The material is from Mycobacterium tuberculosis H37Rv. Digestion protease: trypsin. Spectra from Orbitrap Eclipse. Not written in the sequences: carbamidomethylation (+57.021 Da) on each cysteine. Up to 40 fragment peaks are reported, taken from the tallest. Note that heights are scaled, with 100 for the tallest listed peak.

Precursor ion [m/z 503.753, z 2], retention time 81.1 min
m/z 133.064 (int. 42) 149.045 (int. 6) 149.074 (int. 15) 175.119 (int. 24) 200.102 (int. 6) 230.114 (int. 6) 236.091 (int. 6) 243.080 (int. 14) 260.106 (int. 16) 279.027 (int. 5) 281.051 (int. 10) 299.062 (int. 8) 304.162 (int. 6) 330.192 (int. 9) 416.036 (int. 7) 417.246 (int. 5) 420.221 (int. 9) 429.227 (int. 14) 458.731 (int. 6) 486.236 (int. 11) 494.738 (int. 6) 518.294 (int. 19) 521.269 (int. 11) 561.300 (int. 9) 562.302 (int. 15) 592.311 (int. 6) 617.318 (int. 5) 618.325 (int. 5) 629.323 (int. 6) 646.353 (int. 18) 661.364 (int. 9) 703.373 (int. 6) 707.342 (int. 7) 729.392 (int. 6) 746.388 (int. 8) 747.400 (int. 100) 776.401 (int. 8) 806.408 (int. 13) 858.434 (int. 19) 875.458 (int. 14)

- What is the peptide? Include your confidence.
  MQTQTIER (99%)

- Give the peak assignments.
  [(175.119, "y1"), (304.162, "y2"), (417.246, "y3"), (518.294, "y4"), (646.353, "y5"), (747.400, "y6"), (875.458, "y7"), (260.106, "b2"), (629.323, "y5-17"), (729.392, "y6-18"), (858.434, "y7-17"), (429.227, "y7-18^2"), (243.080, "b2-17"), (230.114, "int(QT)")]

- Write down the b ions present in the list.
  b2.

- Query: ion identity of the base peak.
  m/z 747.400, ion y6, the last 6 residues (TQTIER), charge 1+.